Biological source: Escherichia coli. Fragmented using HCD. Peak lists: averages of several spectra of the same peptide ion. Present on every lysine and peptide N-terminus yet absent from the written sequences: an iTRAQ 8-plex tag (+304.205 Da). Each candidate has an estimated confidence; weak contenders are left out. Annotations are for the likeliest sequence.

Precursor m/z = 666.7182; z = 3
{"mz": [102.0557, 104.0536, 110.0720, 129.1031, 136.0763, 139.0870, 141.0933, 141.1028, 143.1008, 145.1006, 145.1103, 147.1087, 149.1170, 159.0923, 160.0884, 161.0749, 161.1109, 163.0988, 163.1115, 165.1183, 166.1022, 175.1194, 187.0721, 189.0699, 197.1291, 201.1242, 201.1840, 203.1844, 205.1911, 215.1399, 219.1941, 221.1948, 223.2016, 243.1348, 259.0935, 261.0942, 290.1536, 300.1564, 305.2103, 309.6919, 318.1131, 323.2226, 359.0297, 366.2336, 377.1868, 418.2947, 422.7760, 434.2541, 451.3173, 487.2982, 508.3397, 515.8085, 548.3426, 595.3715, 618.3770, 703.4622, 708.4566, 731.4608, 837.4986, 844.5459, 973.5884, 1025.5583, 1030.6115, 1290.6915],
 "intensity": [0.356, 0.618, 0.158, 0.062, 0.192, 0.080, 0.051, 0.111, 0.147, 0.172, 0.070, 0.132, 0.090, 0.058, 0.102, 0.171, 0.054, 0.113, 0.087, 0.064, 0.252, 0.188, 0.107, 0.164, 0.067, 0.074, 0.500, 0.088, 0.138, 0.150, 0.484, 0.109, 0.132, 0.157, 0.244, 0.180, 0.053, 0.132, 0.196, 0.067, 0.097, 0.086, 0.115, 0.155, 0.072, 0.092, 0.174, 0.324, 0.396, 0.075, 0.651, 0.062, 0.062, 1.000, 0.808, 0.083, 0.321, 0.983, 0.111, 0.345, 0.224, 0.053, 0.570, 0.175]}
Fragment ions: 451.3173 (y1); 508.3397 (y2); 595.3715 (y3); 708.4566 (y4); 837.4986 (y5); 1025.5583 (y7); 434.2541 (b1); 618.3770 (b3); 731.4608 (b4); 844.5459 (b5); 973.5884 (b6); 1030.6115 (b7); 1290.6915 (b9); 703.4622 (a4); 161.0749 (internal GM-CO); 187.0721 (internal EG); 189.0699 (internal GM); 201.1242 (internal IS); 215.1399 (internal LE-CO); 243.1348 (internal LE); 261.0942 (internal ME); 300.1564 (internal LEG); 318.1131 (internal EGM); 102.0557 (imm E); 104.0536 (imm M); 305.2103 (intact tag)
Candidates: {"ELALLEGMEISGK": 0.99}
Elemental formula: C74[13C]14H152N20[15N]2O27S
Protein match: Protein YdgA (ydgA, P77804)
Position in protein: 250-262
Protein's organism: Escherichia coli